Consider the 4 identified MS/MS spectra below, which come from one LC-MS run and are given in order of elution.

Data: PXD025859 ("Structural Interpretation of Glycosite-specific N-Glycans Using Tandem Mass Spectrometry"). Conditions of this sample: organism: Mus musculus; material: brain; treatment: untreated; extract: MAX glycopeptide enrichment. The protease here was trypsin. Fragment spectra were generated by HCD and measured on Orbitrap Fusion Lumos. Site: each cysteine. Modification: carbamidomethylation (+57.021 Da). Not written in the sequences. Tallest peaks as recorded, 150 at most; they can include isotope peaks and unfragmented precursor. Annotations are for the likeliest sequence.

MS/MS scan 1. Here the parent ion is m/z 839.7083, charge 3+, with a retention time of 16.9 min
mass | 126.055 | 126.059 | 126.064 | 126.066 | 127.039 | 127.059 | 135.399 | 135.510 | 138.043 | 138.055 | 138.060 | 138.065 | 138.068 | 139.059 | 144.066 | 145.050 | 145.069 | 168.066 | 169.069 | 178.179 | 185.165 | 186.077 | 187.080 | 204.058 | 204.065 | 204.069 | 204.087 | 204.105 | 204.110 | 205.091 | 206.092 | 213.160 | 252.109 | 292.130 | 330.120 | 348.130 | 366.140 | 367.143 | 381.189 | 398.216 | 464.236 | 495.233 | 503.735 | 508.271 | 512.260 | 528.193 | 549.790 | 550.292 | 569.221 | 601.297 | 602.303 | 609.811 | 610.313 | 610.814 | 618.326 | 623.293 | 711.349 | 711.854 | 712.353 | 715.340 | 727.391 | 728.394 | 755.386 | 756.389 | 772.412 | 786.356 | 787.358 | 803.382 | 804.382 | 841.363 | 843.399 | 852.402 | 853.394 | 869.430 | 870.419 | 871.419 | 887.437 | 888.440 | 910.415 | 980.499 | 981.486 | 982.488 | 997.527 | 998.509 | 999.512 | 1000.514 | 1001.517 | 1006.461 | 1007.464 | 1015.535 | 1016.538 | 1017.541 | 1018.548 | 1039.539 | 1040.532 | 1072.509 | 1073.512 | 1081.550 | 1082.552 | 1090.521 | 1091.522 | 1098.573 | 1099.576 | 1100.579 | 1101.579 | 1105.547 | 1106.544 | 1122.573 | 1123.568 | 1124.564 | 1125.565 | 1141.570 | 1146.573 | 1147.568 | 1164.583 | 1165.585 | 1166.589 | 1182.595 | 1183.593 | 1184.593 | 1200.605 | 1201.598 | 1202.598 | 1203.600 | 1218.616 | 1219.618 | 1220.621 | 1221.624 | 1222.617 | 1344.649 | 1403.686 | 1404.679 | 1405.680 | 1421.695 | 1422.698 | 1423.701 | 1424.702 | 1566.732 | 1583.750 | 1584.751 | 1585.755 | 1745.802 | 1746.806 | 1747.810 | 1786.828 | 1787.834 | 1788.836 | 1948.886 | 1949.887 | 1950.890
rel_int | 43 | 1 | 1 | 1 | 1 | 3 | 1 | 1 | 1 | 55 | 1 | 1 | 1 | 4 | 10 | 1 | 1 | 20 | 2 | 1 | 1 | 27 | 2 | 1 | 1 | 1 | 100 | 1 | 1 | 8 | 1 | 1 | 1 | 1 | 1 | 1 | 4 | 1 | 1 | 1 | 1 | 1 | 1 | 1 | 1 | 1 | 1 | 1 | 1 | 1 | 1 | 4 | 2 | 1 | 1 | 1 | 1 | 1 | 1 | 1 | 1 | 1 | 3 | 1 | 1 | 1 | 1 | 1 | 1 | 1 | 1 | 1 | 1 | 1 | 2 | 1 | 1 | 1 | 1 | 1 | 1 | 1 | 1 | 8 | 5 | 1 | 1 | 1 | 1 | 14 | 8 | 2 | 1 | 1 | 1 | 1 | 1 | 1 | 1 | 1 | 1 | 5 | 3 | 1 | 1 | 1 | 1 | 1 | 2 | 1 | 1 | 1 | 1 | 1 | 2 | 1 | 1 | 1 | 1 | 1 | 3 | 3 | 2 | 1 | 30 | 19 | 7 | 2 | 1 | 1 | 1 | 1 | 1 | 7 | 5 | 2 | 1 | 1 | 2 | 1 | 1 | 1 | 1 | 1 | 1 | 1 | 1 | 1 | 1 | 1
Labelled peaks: 755.386 (b6+), 869.430 (b7+), 786.356 (y6-NH3+), 601.297 (b5-NH3+), 727.391 (a6+), 138.055 (HexNAc fragment oxonium), 144.066 (HexNAc fragment oxonium), 168.066 (HexNAc-2H2O oxonium), 186.077 (HexNAc-H2O oxonium), 204.087 (HexNAc oxonium), 366.140 (HexHexNAc oxonium), 609.811 (Y1++), 711.349 (Y2++), 1015.535 (Y0+), 1218.616 (Y1+), 1421.695 (Y2+), 1583.750 (Y3+), 252.109 (int NH), 292.130 (int YQ), 145.069 (HexNAc fragment oxonium isotope), 169.069 (HexNAc-2H2O oxonium isotope), 187.080 (HexNAc-H2O oxonium isotope), 205.091 (HexNAc oxonium isotope), 206.092 (HexNAc oxonium 2nd isotope), 367.143 (HexHexNAc oxonium isotope), 602.303 (b5-NH3+ isotope), 610.313 (Y1++ isotope), 610.814 (Y1++ 2nd isotope), 711.854 (Y2++ isotope), 712.353 (Y2++ 2nd isotope), 728.394 (a6+ isotope), 756.389 (b6+ isotope), 787.358 (y6-NH3+ isotope), 1016.538 (Y0+ isotope), 1017.541 (Y0+ 2nd isotope), 1018.548 (Y0+ 3rd isotope), 1219.618 (Y1+ isotope), 1220.621 (Y1+ 2nd isotope), 1221.624 (Y1+ 3rd isotope), 1422.698 (Y2+ isotope), 1423.701 (Y2+ 2nd isotope), 1424.702 (Y2+ 3rd isotope), 1584.751 (Y3+ isotope), 1585.755 (Y3+ 2nd isotope)
First choice: VIYQNHNK carrying about 1502 Da of N-glycan of unsettled composition (confidence 90%)

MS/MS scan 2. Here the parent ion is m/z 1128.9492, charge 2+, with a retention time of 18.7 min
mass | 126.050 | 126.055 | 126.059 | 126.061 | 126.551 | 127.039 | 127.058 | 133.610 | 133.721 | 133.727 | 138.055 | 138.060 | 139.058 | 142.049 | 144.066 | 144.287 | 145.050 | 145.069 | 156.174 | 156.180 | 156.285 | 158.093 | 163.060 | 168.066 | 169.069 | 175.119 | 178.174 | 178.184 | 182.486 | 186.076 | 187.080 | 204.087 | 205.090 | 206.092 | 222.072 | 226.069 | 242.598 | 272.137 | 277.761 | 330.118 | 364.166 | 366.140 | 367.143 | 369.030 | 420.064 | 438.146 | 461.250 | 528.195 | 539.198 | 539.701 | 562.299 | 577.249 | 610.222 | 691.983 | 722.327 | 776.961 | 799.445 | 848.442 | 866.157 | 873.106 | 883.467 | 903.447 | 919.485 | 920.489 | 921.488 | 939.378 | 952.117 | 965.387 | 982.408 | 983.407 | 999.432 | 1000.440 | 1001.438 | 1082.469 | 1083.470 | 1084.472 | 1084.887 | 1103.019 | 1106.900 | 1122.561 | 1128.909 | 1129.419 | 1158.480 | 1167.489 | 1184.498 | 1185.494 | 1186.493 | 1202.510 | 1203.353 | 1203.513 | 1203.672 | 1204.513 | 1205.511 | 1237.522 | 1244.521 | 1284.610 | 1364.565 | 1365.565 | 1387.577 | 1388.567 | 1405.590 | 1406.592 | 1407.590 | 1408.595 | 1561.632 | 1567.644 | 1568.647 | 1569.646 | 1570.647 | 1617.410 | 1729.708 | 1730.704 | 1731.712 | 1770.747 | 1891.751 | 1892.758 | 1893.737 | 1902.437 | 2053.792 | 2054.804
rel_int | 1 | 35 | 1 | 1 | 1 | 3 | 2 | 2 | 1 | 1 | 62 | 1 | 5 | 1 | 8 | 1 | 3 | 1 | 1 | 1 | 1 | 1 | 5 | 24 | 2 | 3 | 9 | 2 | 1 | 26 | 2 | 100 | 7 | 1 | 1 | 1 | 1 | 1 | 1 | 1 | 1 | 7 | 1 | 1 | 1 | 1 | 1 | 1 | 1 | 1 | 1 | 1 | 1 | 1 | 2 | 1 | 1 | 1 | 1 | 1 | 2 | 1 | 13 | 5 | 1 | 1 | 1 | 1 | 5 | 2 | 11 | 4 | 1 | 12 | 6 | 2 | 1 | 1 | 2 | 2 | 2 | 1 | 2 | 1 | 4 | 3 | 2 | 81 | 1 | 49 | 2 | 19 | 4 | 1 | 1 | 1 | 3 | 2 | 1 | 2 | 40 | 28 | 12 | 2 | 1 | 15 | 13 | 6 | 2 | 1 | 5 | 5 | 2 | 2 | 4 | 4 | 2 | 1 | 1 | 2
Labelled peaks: 175.119 (y1+), 461.250 (y4+), 562.299 (y5+), 722.327 (y6+), 539.198 (b4+), 610.222 (b5+), 138.055 (HexNAc fragment oxonium), 144.066 (HexNAc fragment oxonium), 168.066 (HexNAc-2H2O oxonium), 186.076 (HexNAc-H2O oxonium), 204.087 (HexNAc oxonium), 366.140 (HexHexNAc oxonium), 999.432 (Y0+), 1202.510 (Y1+), 1405.590 (Y2+), 1567.644 (Y3+), 1729.708 (Y4+), 1891.751 (Y5+), 139.058 (HexNAc fragment oxonium isotope), 145.069 (HexNAc fragment oxonium isotope), 169.069 (HexNAc-2H2O oxonium isotope), 187.080 (HexNAc-H2O oxonium isotope), 205.090 (HexNAc oxonium isotope), 206.092 (HexNAc oxonium 2nd isotope), 367.143 (HexHexNAc oxonium isotope), 1000.440 (Y0+ isotope), 1001.438 (Y0+ 2nd isotope), 1203.513 (Y1+ isotope), 1204.513 (Y1+ 2nd isotope), 1205.511 (Y1+ 3rd isotope), 1406.592 (Y2+ isotope), 1407.590 (Y2+ 2nd isotope), 1408.595 (Y2+ 3rd isotope), 1568.647 (Y3+ isotope), 1569.646 (Y3+ 2nd isotope), 1570.647 (Y3+ 3rd isotope), 1730.704 (Y4+ isotope), 1731.712 (Y4+ 2nd isotope), 1892.758 (Y5+ isotope)
First choice: YN[Glycan:HexNAc3Hex4]CTATNR (confidence 90%)
Share of listed intensity explained: 75% | Residues whose order the peaks leave open: Y1-N2, T6-N7

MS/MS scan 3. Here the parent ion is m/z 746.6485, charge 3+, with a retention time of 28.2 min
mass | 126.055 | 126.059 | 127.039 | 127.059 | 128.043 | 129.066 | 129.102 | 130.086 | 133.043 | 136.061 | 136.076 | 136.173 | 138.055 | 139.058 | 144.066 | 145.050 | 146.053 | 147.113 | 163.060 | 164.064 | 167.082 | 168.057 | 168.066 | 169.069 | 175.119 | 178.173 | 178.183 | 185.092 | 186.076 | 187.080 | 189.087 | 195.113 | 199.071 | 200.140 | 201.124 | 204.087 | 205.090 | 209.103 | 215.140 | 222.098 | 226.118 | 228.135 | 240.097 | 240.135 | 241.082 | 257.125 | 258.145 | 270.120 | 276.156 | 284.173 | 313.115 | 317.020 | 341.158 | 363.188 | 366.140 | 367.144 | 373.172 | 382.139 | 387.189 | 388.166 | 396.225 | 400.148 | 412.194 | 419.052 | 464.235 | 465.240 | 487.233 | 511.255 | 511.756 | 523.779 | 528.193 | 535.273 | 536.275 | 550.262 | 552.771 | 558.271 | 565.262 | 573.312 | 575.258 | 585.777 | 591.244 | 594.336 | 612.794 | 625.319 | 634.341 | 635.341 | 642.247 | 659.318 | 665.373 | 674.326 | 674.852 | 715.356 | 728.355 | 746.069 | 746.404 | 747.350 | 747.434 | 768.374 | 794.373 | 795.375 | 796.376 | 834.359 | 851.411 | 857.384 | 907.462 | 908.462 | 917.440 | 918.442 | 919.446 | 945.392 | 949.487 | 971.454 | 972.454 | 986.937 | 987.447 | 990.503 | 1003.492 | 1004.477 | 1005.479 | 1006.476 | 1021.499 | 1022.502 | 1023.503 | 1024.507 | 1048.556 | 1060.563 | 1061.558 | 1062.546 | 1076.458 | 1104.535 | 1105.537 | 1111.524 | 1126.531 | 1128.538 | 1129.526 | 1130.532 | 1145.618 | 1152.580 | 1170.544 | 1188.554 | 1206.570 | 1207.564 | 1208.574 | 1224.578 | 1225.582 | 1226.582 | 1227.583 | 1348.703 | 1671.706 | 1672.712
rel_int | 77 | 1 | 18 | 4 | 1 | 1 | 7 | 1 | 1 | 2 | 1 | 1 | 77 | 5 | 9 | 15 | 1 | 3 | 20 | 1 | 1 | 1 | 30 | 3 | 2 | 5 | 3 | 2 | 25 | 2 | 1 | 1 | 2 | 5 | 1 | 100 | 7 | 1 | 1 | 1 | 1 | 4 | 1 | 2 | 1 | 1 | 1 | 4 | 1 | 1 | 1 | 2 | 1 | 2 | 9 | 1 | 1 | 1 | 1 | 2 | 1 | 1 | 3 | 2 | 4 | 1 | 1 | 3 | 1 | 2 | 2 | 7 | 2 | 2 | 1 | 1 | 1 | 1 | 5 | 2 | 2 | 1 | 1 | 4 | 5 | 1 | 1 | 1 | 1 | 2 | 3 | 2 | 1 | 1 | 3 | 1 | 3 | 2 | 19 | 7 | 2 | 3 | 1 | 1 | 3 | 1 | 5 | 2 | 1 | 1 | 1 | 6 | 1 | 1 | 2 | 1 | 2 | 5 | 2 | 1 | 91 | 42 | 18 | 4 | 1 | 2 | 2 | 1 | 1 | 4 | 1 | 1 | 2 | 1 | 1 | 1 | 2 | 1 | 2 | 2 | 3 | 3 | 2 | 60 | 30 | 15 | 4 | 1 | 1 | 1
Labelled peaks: 147.113 (y1+), 276.156 (y2+), 363.188 (y3+), 464.235 (y4+), 535.273 (y5+), 634.341 (y6+), 794.373 (y7+), 907.462 (y8+), 228.135 (b2+), 388.166 (b3+), 487.233 (b4+), 558.271 (b5+), 659.318 (b6+), 129.102 (y1-H2O+), 130.086 (y1-NH3+), 258.145 (y2-H2O+), 857.384 (b8-H2O+), 200.140 (a2+), 138.055 (HexNAc fragment oxonium), 144.066 (HexNAc fragment oxonium), 168.066 (HexNAc-2H2O oxonium), 186.076 (HexNAc-H2O oxonium), 204.087 (HexNAc oxonium), 366.140 (HexHexNAc oxonium), 511.255 (Y0++), 528.193 (Hex2HexNAc oxonium), 612.794 (Y1++), 1021.499 (Y0+), 1224.578 (Y1+), 189.087 (int TS), 133.043 (immonium C(cam)), 139.058 (HexNAc fragment oxonium isotope), 169.069 (HexNAc-2H2O oxonium isotope), 187.080 (HexNAc-H2O oxonium isotope), 205.090 (HexNAc oxonium isotope), 367.144 (HexHexNAc oxonium isotope), 465.240 (y4+ isotope), 511.756 (Y0++ isotope), 536.275 (y5+ isotope), 635.341 (y6+ isotope), 795.375 (y7+ isotope), 796.376 (y7+ 2nd isotope), 908.462 (y8+ isotope), 1022.502 (Y0+ isotope), 1023.503 (Y0+ 2nd isotope), 1024.507 (Y0+ 3rd isotope), 1225.582 (Y1+ isotope), 1226.582 (Y1+ 2nd isotope), 1227.583 (Y1+ 3rd isotope)
First choice: N[Glycan:HexNAc2Hex5]ICVATSEK (confidence 90%)
Share of listed intensity explained: 67% | Residues whose order the peaks leave open: none

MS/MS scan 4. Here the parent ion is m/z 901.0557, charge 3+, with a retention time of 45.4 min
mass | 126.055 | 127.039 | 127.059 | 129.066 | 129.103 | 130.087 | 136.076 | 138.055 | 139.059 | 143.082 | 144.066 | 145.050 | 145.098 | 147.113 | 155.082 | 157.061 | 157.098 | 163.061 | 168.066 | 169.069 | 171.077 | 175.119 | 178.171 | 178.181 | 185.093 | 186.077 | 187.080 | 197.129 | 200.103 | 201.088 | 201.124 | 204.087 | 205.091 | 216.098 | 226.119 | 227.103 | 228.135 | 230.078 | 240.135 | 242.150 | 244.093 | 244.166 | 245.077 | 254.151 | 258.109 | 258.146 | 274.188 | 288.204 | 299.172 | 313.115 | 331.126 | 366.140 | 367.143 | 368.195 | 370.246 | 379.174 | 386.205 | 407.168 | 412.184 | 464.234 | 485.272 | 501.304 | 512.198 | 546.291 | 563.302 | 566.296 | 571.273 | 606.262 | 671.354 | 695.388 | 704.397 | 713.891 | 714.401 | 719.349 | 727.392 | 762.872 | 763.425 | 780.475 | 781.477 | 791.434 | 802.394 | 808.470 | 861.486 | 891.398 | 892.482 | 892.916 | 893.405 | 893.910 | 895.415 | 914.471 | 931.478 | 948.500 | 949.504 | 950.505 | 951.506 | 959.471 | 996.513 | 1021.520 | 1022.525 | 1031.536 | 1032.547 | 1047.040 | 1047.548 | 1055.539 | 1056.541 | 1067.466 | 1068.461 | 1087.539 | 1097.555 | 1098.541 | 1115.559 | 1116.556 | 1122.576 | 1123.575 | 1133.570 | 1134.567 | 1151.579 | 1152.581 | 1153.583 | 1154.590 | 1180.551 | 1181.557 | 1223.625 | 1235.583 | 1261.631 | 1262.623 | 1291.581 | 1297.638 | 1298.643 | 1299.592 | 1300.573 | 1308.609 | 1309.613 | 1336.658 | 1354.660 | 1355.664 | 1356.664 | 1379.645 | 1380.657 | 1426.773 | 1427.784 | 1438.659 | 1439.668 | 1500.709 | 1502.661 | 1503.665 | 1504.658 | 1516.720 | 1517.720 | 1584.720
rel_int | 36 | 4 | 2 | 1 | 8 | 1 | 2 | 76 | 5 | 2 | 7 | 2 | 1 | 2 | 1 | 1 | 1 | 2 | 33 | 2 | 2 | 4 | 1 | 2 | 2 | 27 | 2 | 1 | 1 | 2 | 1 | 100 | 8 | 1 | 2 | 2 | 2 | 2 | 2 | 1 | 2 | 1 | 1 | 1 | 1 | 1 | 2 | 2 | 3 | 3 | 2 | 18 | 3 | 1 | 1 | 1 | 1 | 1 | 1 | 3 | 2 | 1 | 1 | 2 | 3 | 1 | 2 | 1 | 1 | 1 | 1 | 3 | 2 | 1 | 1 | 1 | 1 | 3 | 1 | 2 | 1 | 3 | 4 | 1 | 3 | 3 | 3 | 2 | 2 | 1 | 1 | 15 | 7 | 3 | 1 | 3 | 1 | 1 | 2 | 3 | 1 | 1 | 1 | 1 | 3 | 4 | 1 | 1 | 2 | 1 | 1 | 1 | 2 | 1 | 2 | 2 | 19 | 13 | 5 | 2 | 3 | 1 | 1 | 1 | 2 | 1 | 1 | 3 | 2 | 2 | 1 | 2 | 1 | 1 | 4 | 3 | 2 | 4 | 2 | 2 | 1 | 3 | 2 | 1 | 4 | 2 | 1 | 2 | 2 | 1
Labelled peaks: 147.113 (y1+), 464.234 (y3+), 563.302 (y4+), 763.425 (y6+), 485.272 (b5+), 671.354 (b6+), 802.394 (b7+), 129.103 (y1-H2O+), 130.087 (y1-NH3+), 368.195 (b4-H2O+), 138.055 (HexNAc fragment oxonium), 144.066 (HexNAc fragment oxonium), 168.066 (HexNAc-2H2O oxonium), 186.077 (HexNAc-H2O oxonium), 204.087 (HexNAc oxonium), 366.140 (HexHexNAc oxonium), 948.500 (Y0+), 1151.579 (Y1+), 1297.638 (Y1+Fuc+), 1354.660 (Y2+), 1500.709 (Y2+Fuc+), 1516.720 (Y3+), 201.124 (int TV), 139.059 (HexNAc fragment oxonium isotope), 169.069 (HexNAc-2H2O oxonium isotope), 187.080 (HexNAc-H2O oxonium isotope), 205.091 (HexNAc oxonium isotope), 367.143 (HexHexNAc oxonium isotope), 949.504 (Y0+ isotope), 950.505 (Y0+ 2nd isotope), 951.506 (Y0+ 3rd isotope), 1152.581 (Y1+ isotope), 1153.583 (Y1+ 2nd isotope), 1154.590 (Y1+ 3rd isotope), 1298.643 (Y1+Fuc+ isotope), 1355.664 (Y2+ isotope), 1356.664 (Y2+ 2nd isotope), 1517.720 (Y3+ isotope)
First choice: NATVVWMK carrying about 1753 Da of N-glycan of unsettled composition (confidence 90%)